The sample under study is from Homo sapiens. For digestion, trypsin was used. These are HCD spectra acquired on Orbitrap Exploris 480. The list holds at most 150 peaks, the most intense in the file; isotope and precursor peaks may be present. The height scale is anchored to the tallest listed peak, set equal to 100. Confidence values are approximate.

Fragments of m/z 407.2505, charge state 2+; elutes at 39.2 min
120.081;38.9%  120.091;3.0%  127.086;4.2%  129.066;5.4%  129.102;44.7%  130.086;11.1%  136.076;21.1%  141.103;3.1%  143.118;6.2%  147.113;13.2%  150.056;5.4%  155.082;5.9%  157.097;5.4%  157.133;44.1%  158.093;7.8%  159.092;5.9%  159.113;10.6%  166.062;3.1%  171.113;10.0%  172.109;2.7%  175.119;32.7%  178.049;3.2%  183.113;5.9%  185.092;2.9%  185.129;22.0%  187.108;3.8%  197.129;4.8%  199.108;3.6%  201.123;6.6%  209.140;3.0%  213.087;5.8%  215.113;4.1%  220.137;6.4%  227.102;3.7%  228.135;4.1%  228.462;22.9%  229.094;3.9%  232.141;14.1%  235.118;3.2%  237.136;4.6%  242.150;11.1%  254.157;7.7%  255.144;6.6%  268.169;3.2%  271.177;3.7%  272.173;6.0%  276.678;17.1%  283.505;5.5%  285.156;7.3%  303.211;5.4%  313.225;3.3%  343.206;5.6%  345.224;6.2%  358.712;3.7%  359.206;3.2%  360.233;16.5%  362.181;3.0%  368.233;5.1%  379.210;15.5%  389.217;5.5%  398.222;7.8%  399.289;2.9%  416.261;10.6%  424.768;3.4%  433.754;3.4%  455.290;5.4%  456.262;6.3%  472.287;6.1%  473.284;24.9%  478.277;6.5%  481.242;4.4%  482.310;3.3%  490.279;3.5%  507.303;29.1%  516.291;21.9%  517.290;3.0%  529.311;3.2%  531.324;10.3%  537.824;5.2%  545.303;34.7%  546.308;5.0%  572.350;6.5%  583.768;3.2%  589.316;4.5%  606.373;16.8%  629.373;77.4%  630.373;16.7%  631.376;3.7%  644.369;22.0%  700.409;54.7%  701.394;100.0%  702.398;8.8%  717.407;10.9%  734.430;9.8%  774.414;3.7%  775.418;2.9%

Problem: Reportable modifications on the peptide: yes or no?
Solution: Modifications to report: none.

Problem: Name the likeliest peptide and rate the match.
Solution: LAGVQLGR - high, 99%

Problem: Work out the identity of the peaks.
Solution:
157.13	a2
158.09	y1-NH3
175.12	y1
185.13	b2
215.11	y2-NH3
228.14	int. AGV
232.14	y2
242.15	b3
285.16	int. GVQ
345.22	y3
473.28	y4
572.35	y5
629.37	y6
630.37	y6 M+1
631.38	y6 M+2
700.41	y7

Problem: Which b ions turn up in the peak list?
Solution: b2 and b3.

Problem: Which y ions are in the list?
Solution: y1, y2, y3, y4, y5, y6 and y7.

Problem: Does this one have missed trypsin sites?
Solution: None were missed.

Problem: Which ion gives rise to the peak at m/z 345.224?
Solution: The ion y3 accounts for m/z 345.224: the last 3 residues (LGR), charge 1+.